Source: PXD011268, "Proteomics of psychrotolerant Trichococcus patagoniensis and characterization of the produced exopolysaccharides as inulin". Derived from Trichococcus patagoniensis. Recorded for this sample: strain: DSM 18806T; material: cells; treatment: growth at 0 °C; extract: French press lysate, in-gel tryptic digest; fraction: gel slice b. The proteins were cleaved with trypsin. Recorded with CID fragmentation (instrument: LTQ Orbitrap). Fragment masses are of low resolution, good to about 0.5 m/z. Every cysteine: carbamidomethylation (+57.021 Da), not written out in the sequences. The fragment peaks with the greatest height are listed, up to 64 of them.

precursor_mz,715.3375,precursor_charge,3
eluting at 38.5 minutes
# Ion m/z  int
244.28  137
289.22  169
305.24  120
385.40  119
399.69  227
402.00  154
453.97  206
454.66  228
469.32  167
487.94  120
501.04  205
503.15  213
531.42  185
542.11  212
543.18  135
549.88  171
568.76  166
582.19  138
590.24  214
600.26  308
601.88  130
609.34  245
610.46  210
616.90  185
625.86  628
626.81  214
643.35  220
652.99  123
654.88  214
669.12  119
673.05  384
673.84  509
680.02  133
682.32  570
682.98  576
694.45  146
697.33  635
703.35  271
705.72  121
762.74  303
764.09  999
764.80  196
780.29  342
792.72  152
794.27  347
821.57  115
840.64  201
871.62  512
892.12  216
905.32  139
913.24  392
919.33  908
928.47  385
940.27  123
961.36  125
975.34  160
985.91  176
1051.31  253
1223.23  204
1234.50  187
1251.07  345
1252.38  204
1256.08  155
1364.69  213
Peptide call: M(+15.99)QDSATGSGSIEAIYNTINR [90%]
Modified residues: oxidation on M1
Molecular formula: C87H142N26O35S
Calculated monoisotopic mass: 2142.9852 Da
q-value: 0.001
From protein: 2-isopropylmalate synthase (leuA, A0A2T5IAV5)
Taxon: Trichococcus patagoniensis
Neutral mass: 2142.991 Da
Fragment assignments:
m/z 289.22: y2
m/z 402.00: y3
m/z 503.15: y4
m/z 780.29: y6
m/z 794.27: b8
m/z 1051.31: b11
m/z 1364.69: b14
m/z 682.98: b14²⁺
m/z 764.09: b15²⁺
m/z 821.57: b16²⁺
m/z 871.62: b17²⁺
m/z 928.47: b18²⁺
m/z 600.26: y5-NH3
m/z 673.84: b14-H2O²⁺
m/z 919.33: b18-H2O²⁺